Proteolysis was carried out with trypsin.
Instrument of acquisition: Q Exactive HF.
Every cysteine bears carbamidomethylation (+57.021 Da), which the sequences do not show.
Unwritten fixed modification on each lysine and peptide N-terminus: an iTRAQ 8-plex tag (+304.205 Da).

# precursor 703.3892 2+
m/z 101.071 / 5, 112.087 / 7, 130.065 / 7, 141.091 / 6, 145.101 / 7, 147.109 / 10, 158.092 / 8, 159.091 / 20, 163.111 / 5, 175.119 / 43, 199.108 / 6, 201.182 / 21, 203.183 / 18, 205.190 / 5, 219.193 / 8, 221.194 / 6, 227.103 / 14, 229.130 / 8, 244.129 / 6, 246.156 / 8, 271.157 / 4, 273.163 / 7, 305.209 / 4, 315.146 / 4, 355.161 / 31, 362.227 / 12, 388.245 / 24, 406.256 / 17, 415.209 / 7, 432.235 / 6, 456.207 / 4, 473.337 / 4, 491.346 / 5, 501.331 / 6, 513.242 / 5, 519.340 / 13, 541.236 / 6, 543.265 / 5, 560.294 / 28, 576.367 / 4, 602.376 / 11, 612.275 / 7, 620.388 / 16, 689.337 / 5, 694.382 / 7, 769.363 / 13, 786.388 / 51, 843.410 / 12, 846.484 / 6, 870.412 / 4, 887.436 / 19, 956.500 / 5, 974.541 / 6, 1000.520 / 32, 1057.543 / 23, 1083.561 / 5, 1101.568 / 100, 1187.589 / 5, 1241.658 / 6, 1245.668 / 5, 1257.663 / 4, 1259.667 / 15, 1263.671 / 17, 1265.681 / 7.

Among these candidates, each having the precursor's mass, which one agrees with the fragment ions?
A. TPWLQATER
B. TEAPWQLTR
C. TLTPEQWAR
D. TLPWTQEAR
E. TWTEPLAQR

The answer is C. Series b and y, matched ions: 3 for A, 3 for B, 13 for C, 6 for D and 3 for E.

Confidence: 0.99
Fragment annotation: 175.119 = y1, 246.156 = y2, 432.235 = y3, 560.294 = y4, 689.337 = y5, 786.388 = y6, 887.436 = y7, 1000.520 = y8, 406.256 = b1, 519.340 = b2, 620.388 = b3, 846.484 = b5, 974.541 = b6, 158.092 = y1-NH3, 229.130 = y2-NH3, 415.209 = y3-NH3, 543.265 = y4-NH3, 769.363 = y6-NH3, 870.412 = y7-NH3, 501.331 = b2-H2O, 602.376 = b3-H2O, 491.346 = a2, 694.382 = precursor-H2O^2+, 199.108 = int(TP), 227.103 = int(PE), 315.146 = int(QW), 355.161 = int(PEQ), 456.207 = int(TPEQ), 541.236 = int(PEQW), 612.275 = int(PEQWA), 101.071 = immonium Q, 112.087 = immonium R-NH3, 159.091 = immonium W